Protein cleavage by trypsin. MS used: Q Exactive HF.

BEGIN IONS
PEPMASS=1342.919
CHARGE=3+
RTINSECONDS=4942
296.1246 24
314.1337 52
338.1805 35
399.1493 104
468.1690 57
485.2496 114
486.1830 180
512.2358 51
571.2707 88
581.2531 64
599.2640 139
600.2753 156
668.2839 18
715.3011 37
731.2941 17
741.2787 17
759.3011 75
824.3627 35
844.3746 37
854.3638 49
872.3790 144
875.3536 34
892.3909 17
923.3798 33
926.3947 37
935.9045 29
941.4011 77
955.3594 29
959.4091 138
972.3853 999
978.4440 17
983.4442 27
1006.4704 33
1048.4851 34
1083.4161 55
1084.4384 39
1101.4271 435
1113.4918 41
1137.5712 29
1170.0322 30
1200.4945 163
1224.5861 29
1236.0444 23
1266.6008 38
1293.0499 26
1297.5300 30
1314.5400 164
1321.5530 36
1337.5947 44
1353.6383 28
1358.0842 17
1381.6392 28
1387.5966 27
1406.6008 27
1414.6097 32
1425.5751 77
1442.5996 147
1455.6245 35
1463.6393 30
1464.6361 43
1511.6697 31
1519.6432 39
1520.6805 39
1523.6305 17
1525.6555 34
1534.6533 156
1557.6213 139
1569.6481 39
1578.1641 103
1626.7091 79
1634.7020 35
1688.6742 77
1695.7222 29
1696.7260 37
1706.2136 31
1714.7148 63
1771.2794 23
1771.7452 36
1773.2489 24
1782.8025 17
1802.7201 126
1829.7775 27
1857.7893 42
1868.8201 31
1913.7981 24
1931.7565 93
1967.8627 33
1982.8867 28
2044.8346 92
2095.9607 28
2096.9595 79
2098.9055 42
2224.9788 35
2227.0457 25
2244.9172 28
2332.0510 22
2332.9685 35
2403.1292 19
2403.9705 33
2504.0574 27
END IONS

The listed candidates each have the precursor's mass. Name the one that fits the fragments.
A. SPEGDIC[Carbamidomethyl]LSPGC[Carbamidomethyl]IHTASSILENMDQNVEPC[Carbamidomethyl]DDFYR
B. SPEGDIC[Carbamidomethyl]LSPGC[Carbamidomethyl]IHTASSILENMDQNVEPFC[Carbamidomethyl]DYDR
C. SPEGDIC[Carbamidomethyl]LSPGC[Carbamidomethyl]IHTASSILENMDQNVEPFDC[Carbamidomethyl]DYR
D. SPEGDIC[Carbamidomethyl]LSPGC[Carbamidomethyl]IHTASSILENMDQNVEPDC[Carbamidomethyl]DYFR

Answer: A

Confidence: very strong, 99%
Peak annotations: 972.3853 is y7, 1101.4271 is y8, 486.1830 is b5, 1314.5400 is y10, 1200.4945 is y9, 600.2753 is y4, 1534.6533 is y26++, 1442.5996 is y11, 872.3790 is b8, 599.2640 is b6, 1557.6213 is y12, 959.4091 is b9, 1802.7201 is y14, 485.2496 is y3, 399.1493 is internal PEGD, 1578.1641 is y27++, 1931.7565 is y15, 2044.8346 is y16, 571.2707 is a6, 1425.5751 is y11-NH3, 1688.6742 is y13, 941.4011 is b9-H2O, 759.3011 is b7, 581.2531 is b6-H2O, 1714.7148 is y29++, 468.1690 is b5-H2O, 1083.4161 is y8-H2O, 314.1337 is b3, 512.2358 is internal PEGDI, 854.3638 is b8-H2O, 1113.4918 is b11, 1519.6432 is b28-NH3++, 1569.6481 is y27-NH3++, 715.3011 is y5, 1696.7260 is b16 iso1, 926.3947 is b18-H2O++, 1771.7452 is b32++, 1634.7020 is y28++, 2224.9788 is b21, 338.1805 is y2, 1048.4851 is b20++, 1525.6555 is y26-H2O++, 1706.2136 is y29-NH3++, 1297.5300 is y10-NH3, 1170.0322 is b22++, 1463.6393 is b27++, 955.3594 is y7-NH3, 1695.7222 is b16, 1982.8867 is b19, 2244.9172 is y18, 2095.9607 is b20, 2504.0574 is y21, 1293.0499 is b24++, 296.1246 is b3-H2O, 1771.2794 is y30++, 741.2787 is b7-H2O, 1782.8025 is b17